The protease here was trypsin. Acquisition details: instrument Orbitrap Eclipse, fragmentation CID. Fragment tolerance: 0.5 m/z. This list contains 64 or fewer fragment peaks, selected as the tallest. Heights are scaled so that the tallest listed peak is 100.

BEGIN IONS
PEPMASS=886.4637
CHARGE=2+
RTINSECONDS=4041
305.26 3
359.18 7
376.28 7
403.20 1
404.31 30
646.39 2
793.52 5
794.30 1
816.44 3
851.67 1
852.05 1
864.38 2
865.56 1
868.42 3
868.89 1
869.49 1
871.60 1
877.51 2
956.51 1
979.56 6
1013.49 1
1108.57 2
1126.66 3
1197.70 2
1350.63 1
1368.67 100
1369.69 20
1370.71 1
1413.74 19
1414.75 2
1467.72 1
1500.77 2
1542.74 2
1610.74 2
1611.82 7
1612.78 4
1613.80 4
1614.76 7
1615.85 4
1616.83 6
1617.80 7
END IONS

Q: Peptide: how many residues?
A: Length: 13 residues.

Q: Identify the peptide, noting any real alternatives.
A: (tmtpro)-VPYEYGIATDSPR
Conf.: very high

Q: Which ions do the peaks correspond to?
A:
359.18	y3
376.28	a1
404.31	b1
793.52	b4
816.44	y8
877.51	parent-H2O^2+
956.51	b5
979.56	y9
1126.66	b7
1197.70	b8
1350.63	y12-H2O
1368.67	y12
1369.69	y12 isotope
1413.74	b10
1414.75	b10 isotope
1500.77	b11